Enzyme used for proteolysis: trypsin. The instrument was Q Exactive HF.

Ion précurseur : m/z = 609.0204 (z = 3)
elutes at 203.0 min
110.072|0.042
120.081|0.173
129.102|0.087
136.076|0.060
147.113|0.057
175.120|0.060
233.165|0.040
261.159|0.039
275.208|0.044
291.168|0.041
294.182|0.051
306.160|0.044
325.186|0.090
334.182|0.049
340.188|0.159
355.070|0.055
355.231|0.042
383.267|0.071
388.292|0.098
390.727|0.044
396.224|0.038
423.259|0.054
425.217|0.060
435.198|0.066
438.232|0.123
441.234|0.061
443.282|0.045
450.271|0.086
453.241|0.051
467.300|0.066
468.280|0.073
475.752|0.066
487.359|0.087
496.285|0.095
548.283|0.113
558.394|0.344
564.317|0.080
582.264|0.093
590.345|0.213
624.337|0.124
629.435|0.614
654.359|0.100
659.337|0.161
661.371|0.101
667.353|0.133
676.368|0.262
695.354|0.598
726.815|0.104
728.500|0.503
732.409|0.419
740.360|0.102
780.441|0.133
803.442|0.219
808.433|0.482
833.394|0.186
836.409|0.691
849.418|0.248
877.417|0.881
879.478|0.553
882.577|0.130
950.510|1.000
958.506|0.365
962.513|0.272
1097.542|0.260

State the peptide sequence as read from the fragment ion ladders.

Precursor m/z 609.0204 at 3+ works out to 1824.039 Da neutral mass.

Starting from water plus a proton (19.018), the y series reads from the C-terminus:
y1 147.113: +128.095 = K
y2 275.208: +128.095 = K
y3 388.292: +113.084 = L/I
y4 487.359: +99.067 = V
y5 558.394: +71.035 = A
y6 629.435: +71.041 = A
y7 728.500: +99.065 = V
The gap from the last y ion to the whole peptide (MH+) is 1096.55, which corresponds to unidentified residues

Series: b; read from: N-terminus; start: a proton (1.007):
b(n) 582.264: +581.257 = unidentified residues
b(n) 695.354: +113.090 = L/I
b(n) 808.433: +113.079 = L/I
b(n) 879.478: +71.045 = A
b(n) 950.510: +71.032 = A
b(n) 1097.542: +147.032 = M(+15.99)

What the steps support is (581.257 Da)LLAAM[Oxidation]VAAVLKK; they leave the rest open. L is written for L/I.

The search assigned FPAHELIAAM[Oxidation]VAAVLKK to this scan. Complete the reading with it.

Gap 581.257 -> FPAHE (581.260)
Peptide mass: 1824.033 Da (calculated).

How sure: 99%
Peak labels: b9+ 950.510, y6+ 629.435, b6+ 695.354, b8+ 879.478, y7+ 728.500, b7+ 808.433, y5+ 558.394, b10+ 1097.542, immonium F 120.081, a7+ 780.441, a6+ 667.353, y9-CH4SO+ 882.577, int PAHEL 548.283, int PAHELI 661.371, y3+ 388.292, b5+ 582.264, y4+ 487.359, y1-H2O+ 129.102, int PAHE 435.198, b9++ 475.752, y1+ 147.113, y2+ 275.208, immonium H 110.072, int AAVL 355.231